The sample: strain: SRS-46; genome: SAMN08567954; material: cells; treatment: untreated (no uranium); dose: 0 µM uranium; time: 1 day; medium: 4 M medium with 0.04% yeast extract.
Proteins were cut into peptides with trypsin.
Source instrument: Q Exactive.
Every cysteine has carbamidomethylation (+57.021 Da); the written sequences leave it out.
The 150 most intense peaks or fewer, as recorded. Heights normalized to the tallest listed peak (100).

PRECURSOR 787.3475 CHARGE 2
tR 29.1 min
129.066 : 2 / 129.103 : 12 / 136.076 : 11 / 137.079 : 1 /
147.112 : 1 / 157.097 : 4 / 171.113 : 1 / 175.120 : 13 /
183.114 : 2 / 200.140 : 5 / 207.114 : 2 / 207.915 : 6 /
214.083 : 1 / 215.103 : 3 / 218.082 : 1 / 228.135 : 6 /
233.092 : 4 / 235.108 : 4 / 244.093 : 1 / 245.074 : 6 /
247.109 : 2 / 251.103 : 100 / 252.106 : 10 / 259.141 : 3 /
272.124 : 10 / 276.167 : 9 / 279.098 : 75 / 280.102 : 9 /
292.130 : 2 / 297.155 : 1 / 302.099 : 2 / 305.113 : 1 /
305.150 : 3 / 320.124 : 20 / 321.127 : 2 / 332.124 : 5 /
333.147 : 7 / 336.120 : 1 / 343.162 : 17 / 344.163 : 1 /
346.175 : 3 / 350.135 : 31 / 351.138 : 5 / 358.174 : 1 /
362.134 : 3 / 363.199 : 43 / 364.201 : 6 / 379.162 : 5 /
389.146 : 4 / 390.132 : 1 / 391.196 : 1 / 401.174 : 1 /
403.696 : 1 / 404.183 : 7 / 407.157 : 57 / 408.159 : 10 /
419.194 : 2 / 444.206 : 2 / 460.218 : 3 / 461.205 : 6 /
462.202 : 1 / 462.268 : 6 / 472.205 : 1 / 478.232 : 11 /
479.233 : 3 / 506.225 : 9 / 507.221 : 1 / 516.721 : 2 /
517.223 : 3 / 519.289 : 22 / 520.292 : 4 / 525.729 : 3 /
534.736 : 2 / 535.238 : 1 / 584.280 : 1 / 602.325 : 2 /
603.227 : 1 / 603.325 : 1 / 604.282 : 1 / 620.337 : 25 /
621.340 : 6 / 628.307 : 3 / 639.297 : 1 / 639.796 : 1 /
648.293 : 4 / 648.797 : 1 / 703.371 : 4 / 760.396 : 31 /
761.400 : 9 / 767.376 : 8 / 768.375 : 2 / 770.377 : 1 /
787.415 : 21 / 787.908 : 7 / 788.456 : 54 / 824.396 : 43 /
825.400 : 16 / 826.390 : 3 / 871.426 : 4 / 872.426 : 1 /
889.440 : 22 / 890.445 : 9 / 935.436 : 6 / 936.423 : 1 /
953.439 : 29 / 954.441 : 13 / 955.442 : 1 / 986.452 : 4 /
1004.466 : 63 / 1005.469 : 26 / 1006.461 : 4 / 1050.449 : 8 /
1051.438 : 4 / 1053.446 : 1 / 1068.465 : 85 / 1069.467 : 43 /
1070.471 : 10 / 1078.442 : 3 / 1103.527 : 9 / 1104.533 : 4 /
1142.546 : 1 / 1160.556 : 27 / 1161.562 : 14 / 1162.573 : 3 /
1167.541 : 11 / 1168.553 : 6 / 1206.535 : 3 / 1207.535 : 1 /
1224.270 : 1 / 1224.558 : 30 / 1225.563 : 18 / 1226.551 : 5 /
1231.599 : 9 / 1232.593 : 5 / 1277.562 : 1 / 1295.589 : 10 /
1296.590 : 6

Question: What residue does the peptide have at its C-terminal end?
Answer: It is arginine (R).

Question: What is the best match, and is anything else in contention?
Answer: {"DYAGVDEGM(+15.99)TGVSTR": "confident, 99%"}

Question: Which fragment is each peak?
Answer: [(251.103, "a2"), (1068.465, "y10"), (279.098, "b2"), (1004.466, "y10-CH4SO"), (407.157, "b4"), (363.199, "y3"), (824.396, "y8"), (1069.467, "y10 iso1"), (350.135, "b3"), (760.396, "y8-CH4SO"), (1224.558, "y12"), (953.439, "y9"), (1160.556, "y12-CH4SO"), (1005.469, "y10-CH4SO iso1"), (620.337, "y6"), (519.289, "y5"), (889.440, "y9-CH4SO"), (1225.563, "y12 iso1"), (343.162, "internal AGVD"), (825.400, "y8 iso1"), (1161.562, "y12-CH4SO iso1"), (175.120, "y1"), (954.441, "y9 iso1"), (129.103, "internal GV-CO"), (136.076, "imm(Y)"), (478.232, "a5"), (1167.541, "y11"), (252.106, "a2 iso1"), (272.124, "internal GVD"), (408.159, "b4 iso1"), (1070.471, "y10 iso2"), (1295.589, "y13"), (761.400, "y8-CH4SO iso1"), (890.445, "y9-CH4SO iso1"), (1231.599, "y13-CH4SO"), (276.167, "y2"), (506.225, "b5"), (280.102, "b2 iso1"), (767.376, "y7"), (1050.449, "y10-H2O"), (404.183, "y8-NH3^2"), (228.135, "internal AGV"), (462.268, "y4"), (1296.590, "y13 iso1"), (935.436, "y9-H2O"), (1168.553, "y11 iso1"), (364.201, "y3 iso1"), (621.340, "y6 iso1"), (351.138, "b3 iso1"), (1232.593, "y13-CH4SO iso1"), (332.124, "b3-H2O"), (379.162, "a4"), (235.108, "internal YA"), (157.097, "internal GV"), (389.146, "b4-H2O"), (520.292, "y5 iso1"), (1051.438, "y10-NH3"), (703.371, "y7-CH4SO"), (479.233, "a5 iso1"), (346.175, "y3-NH3"), (215.103, "internal VD"), (1206.535, "y12-H2O"), (259.141, "y2-NH3"), (525.729, "y10-H2O^2"), (1162.573, "y12-CH4SO iso2"), (292.130, "internal YAG"), (207.114, "internal YA-CO"), (302.099, "internal DEG"), (602.325, "y6-H2O"), (768.375, "y7 iso1"), (129.066, "internal AG"), (534.736, "y10^2"), (391.196, "internal YAGV"), (1207.535, "y12-H2O iso1"), (344.163, "internal AGVD iso1"), (639.297, "y13-H2O^2"), (955.442, "y9 iso2"), (603.325, "y6-H2O iso1"), (639.796, "y13-H2O^2 iso1"), (403.696, "y8-H2O^2"), (535.238, "y10^2 iso1"), (137.079, "imm(Y) iso1")]

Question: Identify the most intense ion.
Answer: mz=251.103; ion=a2; description=the first 2 residues (DY), charge 1+, minus CO

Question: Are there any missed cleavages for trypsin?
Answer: Missed sites: 0.